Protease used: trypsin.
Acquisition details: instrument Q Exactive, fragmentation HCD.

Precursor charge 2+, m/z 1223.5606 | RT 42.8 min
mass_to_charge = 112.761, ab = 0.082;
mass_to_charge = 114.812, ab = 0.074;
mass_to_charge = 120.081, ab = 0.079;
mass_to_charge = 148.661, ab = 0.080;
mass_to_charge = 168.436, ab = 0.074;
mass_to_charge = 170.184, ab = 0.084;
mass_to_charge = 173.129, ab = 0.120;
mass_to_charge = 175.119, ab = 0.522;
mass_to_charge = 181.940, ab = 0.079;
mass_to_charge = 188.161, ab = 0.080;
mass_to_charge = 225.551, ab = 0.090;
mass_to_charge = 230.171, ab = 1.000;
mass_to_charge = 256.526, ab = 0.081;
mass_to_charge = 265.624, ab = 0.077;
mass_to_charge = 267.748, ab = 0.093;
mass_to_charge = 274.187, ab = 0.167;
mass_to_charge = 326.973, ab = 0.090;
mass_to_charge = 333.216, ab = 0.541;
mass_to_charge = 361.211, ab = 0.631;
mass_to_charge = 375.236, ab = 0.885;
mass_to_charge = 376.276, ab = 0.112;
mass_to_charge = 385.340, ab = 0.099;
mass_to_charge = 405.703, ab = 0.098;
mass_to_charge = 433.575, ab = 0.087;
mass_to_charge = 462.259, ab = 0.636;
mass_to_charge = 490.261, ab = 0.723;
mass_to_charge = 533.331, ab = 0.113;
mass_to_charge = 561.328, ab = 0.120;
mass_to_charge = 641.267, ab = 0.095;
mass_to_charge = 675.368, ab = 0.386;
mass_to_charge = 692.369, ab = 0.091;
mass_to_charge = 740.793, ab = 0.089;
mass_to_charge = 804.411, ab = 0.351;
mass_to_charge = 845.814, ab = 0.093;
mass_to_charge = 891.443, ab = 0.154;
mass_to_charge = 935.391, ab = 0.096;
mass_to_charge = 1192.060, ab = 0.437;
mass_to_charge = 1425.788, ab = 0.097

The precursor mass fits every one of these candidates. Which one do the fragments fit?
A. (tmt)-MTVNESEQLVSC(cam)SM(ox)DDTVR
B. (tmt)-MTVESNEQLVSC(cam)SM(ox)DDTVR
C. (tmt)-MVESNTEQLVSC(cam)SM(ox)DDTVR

A: (tmt)-MTVNESEQLVSC(cam)SM(ox)DDTVR. b and y ions matched: 10 for A, 8 for B and 6 for C.

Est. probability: 99%
Ions assigned: intact tag at 230.171, y3 at 375.236, y4 at 490.261, b2 at 462.259, b1 at 361.211, a1 at 333.216, y1 at 175.119, b4 at 675.368, b5 at 804.411, y2 at 274.187, b6 at 891.443, b3 at 561.328, a3 at 533.331, y8-CH4SO at 935.391